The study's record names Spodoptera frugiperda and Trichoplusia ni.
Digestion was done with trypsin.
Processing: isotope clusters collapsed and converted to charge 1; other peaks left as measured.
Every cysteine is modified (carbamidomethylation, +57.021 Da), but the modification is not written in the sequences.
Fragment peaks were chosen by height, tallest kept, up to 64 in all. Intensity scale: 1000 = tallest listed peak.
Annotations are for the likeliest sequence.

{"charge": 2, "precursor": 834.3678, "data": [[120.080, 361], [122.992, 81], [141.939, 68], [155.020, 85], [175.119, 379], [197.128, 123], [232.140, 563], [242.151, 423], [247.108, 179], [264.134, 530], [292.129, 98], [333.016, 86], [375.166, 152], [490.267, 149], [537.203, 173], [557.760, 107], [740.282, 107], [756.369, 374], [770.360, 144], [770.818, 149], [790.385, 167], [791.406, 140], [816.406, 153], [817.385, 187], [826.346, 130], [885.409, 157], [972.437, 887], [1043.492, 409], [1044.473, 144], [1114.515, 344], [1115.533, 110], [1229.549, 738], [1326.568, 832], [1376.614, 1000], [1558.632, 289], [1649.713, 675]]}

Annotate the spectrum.
175.12: y1 | 490.27: y4 | 756.37: y6 | 885.41: y7 | 972.44: y8 | 1043.49: y9 | 1114.52: y10 | 557.76: y10(2+) | 1229.55: y11 | 1376.61: y12 | 292.13: b2 | 537.20: b4-NH3 | 264.13: a2 | 120.08: imm(F)

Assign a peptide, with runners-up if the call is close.
1. QYFDAASEHESLDR [99%]

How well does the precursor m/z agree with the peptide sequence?
The calculated m/z equals 834.3684; accordingly, the error equals -0.8 ppm.